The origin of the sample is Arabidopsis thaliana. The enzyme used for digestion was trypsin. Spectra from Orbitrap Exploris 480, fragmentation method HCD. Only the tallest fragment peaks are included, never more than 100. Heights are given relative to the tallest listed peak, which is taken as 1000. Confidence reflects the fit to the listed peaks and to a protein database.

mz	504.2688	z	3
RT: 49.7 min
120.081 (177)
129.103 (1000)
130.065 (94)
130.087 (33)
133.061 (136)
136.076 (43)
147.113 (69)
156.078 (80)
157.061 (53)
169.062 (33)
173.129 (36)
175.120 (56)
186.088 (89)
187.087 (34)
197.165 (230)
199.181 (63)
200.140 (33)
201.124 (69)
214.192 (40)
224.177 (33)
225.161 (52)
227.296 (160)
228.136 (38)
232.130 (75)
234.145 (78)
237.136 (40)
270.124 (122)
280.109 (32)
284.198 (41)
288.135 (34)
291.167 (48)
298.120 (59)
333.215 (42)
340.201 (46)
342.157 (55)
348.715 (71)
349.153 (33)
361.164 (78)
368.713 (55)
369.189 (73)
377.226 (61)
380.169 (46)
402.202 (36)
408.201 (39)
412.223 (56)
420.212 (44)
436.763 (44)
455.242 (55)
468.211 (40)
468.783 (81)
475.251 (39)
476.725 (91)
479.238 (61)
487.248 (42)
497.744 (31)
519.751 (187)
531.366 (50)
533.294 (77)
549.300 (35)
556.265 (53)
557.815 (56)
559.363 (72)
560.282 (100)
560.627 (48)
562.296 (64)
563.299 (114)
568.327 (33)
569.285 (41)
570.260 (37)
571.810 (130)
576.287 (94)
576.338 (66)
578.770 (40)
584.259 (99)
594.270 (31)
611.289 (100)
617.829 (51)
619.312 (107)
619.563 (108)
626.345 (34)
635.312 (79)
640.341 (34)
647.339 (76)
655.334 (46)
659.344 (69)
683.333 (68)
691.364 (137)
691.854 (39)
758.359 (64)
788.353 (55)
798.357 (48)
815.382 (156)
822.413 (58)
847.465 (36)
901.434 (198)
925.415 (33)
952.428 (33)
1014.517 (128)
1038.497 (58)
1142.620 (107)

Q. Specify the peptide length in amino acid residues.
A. The peptide is 14 residues long.

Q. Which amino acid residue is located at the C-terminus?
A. Asparagine [N].

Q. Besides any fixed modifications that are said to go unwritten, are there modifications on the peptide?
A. The answer is no.

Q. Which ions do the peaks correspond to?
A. 133.061 [y1]; 232.130 [y2]; 369.189 [y3]; 611.289 [y6]; 758.359 [y7]; 815.382 [y8]; 476.725 [y9 2+]; 578.770 [y11 2+]; 635.312 [y12 2+]; 691.854 [y13 2+]; 559.363 [b5]; 348.715 [b6 2+]; 377.226 [b7 2+]; 1142.620 [b11]; 571.810 [b11 2+]; 640.341 [b12 2+]; 594.270 [y6-NH3]; 798.357 [y8-NH3]; 468.211 [y9-NH3 2+]; 570.260 [y11-NH3 2+]; 224.177 [b2-H2O]; 225.161 [b2-NH3]; 340.201 [b6-NH3 2+]; 368.713 [b7-NH3 2+]; 563.299 [b11-NH3 2+]; 214.192 [a2]; 531.366 [a5]; 284.198 [int IIG]; 342.157 [int GFH]; 380.169 [int AGNH]; 408.201 [int GNHV]; 455.242 [int IGFH]; 120.081 [F immonium]

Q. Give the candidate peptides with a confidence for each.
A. KIIGFHGFAGNHVN, probability 99%

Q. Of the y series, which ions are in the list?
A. y1, y2, y3, y6, y7, y8, y9, y11, y12 and y13.

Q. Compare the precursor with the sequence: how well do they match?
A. The theoretical m/z is 504.2686, which gives an error of +0.3 ppm.